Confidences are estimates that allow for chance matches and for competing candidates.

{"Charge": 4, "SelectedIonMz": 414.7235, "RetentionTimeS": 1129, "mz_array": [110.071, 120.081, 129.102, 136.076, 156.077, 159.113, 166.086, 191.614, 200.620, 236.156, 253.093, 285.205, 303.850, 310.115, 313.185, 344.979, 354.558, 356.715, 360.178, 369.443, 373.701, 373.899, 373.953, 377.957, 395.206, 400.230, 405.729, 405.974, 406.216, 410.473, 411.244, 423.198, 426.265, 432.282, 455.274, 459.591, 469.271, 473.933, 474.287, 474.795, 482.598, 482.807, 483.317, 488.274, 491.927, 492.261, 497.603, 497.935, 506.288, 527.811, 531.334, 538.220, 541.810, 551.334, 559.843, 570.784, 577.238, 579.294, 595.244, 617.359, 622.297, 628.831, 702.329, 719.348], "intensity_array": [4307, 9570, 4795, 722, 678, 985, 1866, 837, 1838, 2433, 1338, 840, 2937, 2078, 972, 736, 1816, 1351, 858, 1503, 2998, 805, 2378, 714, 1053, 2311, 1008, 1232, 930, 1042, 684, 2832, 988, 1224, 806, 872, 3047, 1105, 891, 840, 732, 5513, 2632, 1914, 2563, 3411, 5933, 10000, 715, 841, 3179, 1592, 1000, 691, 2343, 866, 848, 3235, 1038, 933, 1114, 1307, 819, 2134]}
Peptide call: RKDVGRPQPGRENF
Confidence: firm
Mods: none; Monoisotopic mass: 1654.8652 Da; Share of listed intensity explained: 40%; Backbone bonds with an ion: 8 of 13; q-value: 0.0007; Source protein: Transgelin-2 (TAGLN2, P37802); Precursor neutral mass: 1654.865 Da
Peaks accounted for: 120.081 = Imm-F, 166.086 = y1, 191.614 = b3-H2O(2+), 200.620 = b3(2+), 285.205 = b2, 313.185 = b8(3+), 356.715 = b6(2+), 360.178 = y6(2+), 400.230 = b3, 410.473 = parent-NH3(4+), 459.591 = b12(3+), 469.271 = b8(2+), 497.603 = b13(3+), 497.935 = b13(3+)+i, 570.784 = y10-NH3(2+), 579.294 = y10(2+), 622.297 = y5, 628.831 = y11(2+), 702.329 = y6-NH3, 719.348 = y6

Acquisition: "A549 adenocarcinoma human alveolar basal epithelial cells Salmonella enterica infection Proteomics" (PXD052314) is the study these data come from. Organisms in this study: Escherichia coli and Homo sapiens. Experimental condition: strain: A549; material: cells. Digestion: none; peptides measured without protease treatment. Fragment spectra were generated by HCD and measured on Orbitrap Exploris 480.